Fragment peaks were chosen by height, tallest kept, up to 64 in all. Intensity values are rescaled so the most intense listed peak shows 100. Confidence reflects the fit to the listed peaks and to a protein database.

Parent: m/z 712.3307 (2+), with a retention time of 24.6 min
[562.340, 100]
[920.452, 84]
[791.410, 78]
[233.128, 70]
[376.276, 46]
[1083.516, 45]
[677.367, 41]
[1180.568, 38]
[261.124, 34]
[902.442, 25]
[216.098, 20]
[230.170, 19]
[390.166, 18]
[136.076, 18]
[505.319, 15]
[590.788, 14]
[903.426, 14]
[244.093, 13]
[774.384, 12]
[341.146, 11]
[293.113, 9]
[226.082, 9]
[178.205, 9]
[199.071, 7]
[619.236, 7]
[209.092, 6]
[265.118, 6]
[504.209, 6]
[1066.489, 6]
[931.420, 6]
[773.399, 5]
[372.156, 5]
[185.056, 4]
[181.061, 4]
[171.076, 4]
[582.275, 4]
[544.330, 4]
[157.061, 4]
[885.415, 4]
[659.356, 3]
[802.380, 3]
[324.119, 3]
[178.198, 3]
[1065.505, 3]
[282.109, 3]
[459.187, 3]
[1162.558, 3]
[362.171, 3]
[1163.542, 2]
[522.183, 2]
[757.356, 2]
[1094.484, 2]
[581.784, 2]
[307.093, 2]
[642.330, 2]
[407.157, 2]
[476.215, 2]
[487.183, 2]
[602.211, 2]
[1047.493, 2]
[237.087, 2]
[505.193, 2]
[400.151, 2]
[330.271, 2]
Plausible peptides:
  NEPYENDGEK(tmt) - 0.99
Modified residues: a TMT 6/10/11-plex tag on K10
Formula: C57[13C]4H91N14[15N]O24
Monoisotopic mass: 1422.6466 Da
Precursor error: +0.2 ppm
Matched intensity: 91%
Cleavages seen: 8 of 9
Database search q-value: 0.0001
Precursor neutral mass: 1422.647 Da
Order not shown by the fragments: N1-E2
Annotation: 136.08: immonium Y, 216.10: a2, 226.08: b2-H2O, 230.17: cleaved tag, 233.13: int. PY-CO, 244.09: b2, 261.12: int. PY, 265.12: int. YE-CO, 293.11: int. YE, 324.12: b3-NH3, 341.15: b3, 372.16: int. EPY-H2O, 376.28: y1, 390.17: int. EPY, 407.16: int. YEN, 476.22: a4, 487.18: b4-NH3, 504.21: b4, 505.32: y2, 522.18: int. YEND, 544.33: y3-H2O, 562.34: y3, 581.78: y8-H2O++, 582.28: y8-NH3++, 590.79: y8++, 619.24: int. PYEND, 659.36: y4-H2O, 677.37: y4, 773.40: y5-H2O, 774.38: y5-NH3, 791.41: y5, 902.44: y6-H2O, 903.43: y6-NH3, 920.45: y6, 1065.51: y7-H2O, 1066.49: y7-NH3, 1083.52: y7, 1162.56: y8-H2O, 1163.54: y8-NH3, 1180.57: y8

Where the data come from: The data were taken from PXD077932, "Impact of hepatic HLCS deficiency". Sampled organism(s): Mus musculus. Recorded for this sample: run type: fraction series; material: liver; genotype: Hlcs floxed; time: 24 h fasted; tmt mix: eGFP-injected control and iCre-injected Hlcs liver knockout; fraction: 8. Cleavage enzyme: trypsin. These are HCD spectra acquired on Orbitrap Fusion Lumos.